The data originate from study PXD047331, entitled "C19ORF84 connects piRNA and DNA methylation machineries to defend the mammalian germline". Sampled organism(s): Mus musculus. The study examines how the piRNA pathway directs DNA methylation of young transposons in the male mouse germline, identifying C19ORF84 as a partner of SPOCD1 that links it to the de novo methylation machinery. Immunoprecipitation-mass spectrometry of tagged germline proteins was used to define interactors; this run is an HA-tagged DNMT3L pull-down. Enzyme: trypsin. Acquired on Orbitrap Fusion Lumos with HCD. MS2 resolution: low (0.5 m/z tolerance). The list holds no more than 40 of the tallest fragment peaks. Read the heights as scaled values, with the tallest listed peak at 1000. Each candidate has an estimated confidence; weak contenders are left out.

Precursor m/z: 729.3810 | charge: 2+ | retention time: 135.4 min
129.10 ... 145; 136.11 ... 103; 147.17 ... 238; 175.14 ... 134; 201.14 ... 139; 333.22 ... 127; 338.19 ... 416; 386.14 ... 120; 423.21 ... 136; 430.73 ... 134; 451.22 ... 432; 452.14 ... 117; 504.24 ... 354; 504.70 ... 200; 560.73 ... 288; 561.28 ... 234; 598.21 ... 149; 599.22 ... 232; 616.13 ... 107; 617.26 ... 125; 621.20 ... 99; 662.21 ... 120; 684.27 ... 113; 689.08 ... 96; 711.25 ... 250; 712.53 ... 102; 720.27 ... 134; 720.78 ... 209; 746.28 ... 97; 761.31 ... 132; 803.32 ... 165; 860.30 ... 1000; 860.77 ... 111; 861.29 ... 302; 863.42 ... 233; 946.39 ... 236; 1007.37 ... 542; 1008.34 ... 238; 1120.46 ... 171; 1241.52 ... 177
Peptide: [-17.0265]-QLILFGGFHESAR
Confidence: 99%
Lower-ranked matches: -
Modifications: cyclisation to pyroglutamate on the N-terminus
Molecular formula: C68H100N18O18
Monoisotopic mass: 1456.7463 Da
Error: +0.8 ppm
Share of listed intensity explained: 59%
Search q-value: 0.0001
Protein match: Kelch domain-containing protein 4 (Klhdc4, Q921I2)
Residues: 188-200
Observed mass: 1456.747 Da
Order taken from the database: Q1-L2, H9-E10, S11-A12
Fragment matches: 860.30 y(8), 1007.37 y(9), 451.22 b(4), 338.19 b(3), 504.24 y(9)^2+, 560.73 y(10)^2+, 1008.34 y(9) isotope, 599.22 y(5), 1120.46 y(10), 803.32 y(7), 598.21 b(5), 423.21 a(4), 720.27 p-18^2+, 175.14 y(1), 430.73 y(8)^2+, 333.22 y(3), 617.26 y(11)^2+, 452.14 b(4) isotope, 746.28 y(6)